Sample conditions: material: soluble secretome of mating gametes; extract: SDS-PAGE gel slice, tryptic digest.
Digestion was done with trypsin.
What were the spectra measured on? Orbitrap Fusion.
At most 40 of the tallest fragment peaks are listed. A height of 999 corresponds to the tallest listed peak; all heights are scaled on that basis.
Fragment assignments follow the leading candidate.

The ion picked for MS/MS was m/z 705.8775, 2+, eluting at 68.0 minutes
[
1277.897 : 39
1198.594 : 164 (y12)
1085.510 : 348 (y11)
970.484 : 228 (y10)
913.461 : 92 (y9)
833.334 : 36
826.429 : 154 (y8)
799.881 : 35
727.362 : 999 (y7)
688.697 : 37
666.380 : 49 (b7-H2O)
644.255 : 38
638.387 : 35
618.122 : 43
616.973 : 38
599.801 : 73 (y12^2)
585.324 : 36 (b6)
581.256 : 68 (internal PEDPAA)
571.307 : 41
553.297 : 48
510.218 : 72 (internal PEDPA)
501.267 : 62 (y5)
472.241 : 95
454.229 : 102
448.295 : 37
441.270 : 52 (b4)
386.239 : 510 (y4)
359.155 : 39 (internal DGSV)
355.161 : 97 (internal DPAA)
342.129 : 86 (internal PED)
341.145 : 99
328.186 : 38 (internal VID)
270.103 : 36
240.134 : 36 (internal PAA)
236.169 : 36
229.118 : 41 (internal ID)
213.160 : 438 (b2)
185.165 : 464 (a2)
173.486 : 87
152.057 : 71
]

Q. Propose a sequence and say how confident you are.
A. LVIDGSVPEDPAAK
Assignment confidence: 0.99
Runners-up: none